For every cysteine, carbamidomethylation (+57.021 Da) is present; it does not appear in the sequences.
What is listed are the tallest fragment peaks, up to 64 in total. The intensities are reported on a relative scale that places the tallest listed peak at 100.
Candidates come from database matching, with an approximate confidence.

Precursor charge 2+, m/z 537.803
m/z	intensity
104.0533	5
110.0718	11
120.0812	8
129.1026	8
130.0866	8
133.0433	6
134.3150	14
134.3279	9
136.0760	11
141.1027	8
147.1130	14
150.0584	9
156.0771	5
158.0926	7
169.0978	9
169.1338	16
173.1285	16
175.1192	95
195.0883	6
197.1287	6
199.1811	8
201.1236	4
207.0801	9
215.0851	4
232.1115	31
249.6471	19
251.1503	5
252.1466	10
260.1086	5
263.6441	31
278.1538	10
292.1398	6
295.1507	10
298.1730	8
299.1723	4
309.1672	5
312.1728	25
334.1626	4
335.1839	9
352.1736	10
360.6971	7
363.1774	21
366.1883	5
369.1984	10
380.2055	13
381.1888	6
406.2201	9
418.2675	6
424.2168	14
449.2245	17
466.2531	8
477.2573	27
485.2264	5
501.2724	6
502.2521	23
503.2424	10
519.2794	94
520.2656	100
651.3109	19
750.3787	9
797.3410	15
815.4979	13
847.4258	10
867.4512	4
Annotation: 232.1115 = a2, 147.1130 = y1, 815.4979 = y8, 130.0866 = y1-17, 129.1026 = y1-18, 133.0433 = a1, 418.2675 = y4, 260.1086 = b2
Top hit: CVNAIVSAIK - 90%
Theoretical neutral mass: 1073.5903 Da
Share of listed intensity explained: 10%
Backbone bonds with an ion: 3 of 9
Precursor neutral mass: 1073.591 Da
Residues the ladder does not order: C1-V2, N3-V6, S7-I9

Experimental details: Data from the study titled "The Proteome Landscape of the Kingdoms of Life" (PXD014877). Experimental condition: organism: Gallus gallus; fraction: high-pH fraction 7. Proteins were cut into peptides with trypsin. These are HCD spectra acquired on Q Exactive.